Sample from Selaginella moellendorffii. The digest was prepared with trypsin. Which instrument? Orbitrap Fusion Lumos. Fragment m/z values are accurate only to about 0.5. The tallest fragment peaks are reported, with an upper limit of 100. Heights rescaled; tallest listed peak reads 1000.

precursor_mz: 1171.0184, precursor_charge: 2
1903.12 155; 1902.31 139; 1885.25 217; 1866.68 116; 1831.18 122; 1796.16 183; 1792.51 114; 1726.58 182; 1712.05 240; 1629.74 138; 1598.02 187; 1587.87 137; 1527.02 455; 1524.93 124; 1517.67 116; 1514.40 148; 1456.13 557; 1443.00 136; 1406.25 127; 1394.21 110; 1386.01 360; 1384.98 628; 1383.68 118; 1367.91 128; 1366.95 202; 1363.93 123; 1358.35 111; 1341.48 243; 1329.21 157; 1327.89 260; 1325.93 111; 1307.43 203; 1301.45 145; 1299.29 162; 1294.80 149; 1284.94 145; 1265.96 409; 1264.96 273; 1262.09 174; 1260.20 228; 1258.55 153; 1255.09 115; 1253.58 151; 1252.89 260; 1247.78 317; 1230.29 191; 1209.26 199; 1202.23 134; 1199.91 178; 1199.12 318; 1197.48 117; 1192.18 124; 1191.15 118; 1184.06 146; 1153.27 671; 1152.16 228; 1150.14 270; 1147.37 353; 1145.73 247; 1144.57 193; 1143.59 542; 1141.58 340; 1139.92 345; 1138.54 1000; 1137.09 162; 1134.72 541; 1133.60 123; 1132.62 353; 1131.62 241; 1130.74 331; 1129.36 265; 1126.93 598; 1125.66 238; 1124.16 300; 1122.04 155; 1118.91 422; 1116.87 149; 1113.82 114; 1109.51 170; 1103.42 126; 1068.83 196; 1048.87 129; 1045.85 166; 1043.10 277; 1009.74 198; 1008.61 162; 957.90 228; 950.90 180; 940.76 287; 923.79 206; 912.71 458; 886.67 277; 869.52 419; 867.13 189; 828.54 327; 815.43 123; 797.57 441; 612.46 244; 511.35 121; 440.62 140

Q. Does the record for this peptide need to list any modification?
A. None.

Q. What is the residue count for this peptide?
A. Peptide length = 23 residues.

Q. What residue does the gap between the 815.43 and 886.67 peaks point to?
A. Measured gap 71.24 versus residue mass 71.04: a match to alanine (A).

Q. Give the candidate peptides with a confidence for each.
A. {"EQNEENAAAGEGTQGNETAPAPR": 0.99}

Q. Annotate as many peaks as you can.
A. y4 (440.62), y5 (511.35), y6 or b5-H2O (612.46), b7-H2O (797.57), b7 (815.43), b8-NH3 (869.52), b8 (886.67), y9 (912.71), b9-NH3 (940.76), b11-H2O (1125.66), y11 (1141.58), b11 (1143.59), b11 isotope (1144.57), y13 (1327.89), y14 (1384.98), y14 isotope (1386.01), y15 (1456.13), y16 (1527.02), y17 (1598.02), y18 (1712.05), b18 (1831.18)

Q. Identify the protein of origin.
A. Agenet domain-containing protein (SELMODRAFT_415212, D8RVD7), residues 838 to 860.

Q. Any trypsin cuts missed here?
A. Zero missed sites.